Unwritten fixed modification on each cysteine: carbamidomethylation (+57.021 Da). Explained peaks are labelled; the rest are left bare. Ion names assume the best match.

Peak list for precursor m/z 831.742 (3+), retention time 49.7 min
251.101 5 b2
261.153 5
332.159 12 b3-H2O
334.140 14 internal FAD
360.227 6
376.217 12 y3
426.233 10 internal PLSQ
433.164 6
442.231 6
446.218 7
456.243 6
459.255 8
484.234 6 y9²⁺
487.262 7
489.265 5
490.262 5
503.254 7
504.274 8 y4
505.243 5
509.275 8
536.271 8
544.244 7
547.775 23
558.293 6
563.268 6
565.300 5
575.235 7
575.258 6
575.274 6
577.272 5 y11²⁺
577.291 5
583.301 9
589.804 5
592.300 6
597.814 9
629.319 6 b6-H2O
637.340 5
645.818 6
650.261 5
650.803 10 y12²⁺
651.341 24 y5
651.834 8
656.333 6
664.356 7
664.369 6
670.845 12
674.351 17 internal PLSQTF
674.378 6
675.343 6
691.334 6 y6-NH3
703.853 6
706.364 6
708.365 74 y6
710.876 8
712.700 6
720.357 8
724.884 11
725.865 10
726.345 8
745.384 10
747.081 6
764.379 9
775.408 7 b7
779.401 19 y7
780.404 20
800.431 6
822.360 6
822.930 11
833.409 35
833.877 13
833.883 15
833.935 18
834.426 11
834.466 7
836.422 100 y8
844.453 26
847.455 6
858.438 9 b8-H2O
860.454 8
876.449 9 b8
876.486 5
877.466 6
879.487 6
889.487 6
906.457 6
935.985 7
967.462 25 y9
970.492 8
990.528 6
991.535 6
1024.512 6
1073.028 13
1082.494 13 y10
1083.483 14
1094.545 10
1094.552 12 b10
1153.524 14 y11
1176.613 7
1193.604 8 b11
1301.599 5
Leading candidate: YSVPLSQTFAVFADMGAGFQTQK
Confidence in the match: confident
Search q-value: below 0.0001

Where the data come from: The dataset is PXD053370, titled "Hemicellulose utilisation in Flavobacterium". The sample is from Flavobacterium sp. F52. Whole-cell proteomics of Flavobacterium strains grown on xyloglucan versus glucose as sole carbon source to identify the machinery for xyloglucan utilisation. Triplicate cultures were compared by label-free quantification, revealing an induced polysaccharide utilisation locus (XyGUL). Experimental condition: strain: DSM2064 (UW101); material: whole cells; medium: minimal A medium with glucose. enzyme=trypsin. Note that the instrument was Orbitrap Fusion.